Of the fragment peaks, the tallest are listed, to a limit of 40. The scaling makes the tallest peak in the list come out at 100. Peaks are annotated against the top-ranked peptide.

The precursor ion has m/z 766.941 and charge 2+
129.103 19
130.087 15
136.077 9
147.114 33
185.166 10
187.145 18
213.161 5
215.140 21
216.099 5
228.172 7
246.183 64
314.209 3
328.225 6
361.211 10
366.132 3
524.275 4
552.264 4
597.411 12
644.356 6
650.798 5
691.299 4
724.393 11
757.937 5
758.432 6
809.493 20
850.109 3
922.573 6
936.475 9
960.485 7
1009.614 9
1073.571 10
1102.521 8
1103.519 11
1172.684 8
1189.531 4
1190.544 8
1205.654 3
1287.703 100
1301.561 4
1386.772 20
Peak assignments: {"y1-H2O": 129.103, "y1-NH3": 130.087, "Imm-Y": 136.077, "y1": 147.114, "a2": 187.145, "b2": 215.140, "y2-H2O": 228.172, "y2": 246.183, "b3": 328.225, "y3": 361.211, "internal-SYD": 366.132, "y4": 524.275, "b5": 597.411, "b11²⁺": 644.356, "internal-PDLSYD": 691.299, "y6": 724.393, "precursor-H2O²⁺": 757.937, "precursor-NH3²⁺": 758.432, "b7": 809.493, "b8": 922.573, "y8": 936.475, "b9": 1009.614, "b10": 1172.684, "y10": 1205.654, "b11": 1287.703, "b12": 1386.772}
First choice: TLILRPDLSYDVK (confidence 99%)
PTMs: none
Elemental formula: C70H117N17O21
Calculated mass: 1531.8610 Da
Matched intensity: 83%
Cleavages seen: 9 of 12
Protein's organism: Homo sapiens
Stretches of unproven order: T1-L2, L4-R5, P6-D7

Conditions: The biological source of the sample is Homo sapiens. The technique used to fragment the peptides was HCD.